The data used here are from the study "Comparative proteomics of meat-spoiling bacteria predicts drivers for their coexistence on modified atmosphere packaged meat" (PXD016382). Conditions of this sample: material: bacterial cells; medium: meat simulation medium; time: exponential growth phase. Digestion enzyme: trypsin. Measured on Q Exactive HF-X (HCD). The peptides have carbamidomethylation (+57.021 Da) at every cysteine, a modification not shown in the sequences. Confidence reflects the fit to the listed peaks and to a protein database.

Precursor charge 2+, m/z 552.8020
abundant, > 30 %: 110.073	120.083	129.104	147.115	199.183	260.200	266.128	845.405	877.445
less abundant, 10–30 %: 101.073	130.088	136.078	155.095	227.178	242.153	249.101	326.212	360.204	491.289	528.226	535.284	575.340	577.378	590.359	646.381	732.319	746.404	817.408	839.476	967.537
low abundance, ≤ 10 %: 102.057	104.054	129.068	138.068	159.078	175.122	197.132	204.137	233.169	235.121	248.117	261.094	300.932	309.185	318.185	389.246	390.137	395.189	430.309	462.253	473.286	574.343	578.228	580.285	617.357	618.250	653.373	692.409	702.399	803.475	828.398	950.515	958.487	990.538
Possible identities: {"HQFDFGLIK": "99%"}
Calculated mass: 1103.5764 Da
Error: +11.8 ppm
Intensity explained: 63%
Bonds covered: 8 of 8
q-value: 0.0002
Observed mass: 1103.589 Da
Stretches of unproven order: none
Fragment ions: y1 +K = 147.12, y2 +I = 260.20, y4 +GL = 430.31, y5 +F = 577.38, y6 +D = 692.41, y7 +F = 839.48, y8 +Q = 967.54, b2 +HQ = 266.13, b4 +FD = 528.23, b6 +FG = 732.32, b7 +L = 845.41, b8 +I = 958.49, y1-H2O = 129.10, y1-NH3 = 130.09, y8-NH3 = 950.52, b2-H2O = 248.12, b2-NH3 = 249.10, b3-H2O = 395.19, a7 = 817.41, int. LI-CO = 199.18, int. LI = 227.18, int. FGL = 318.19, Imm-Q = 101.07, Imm-H = 110.07, Imm-F = 120.08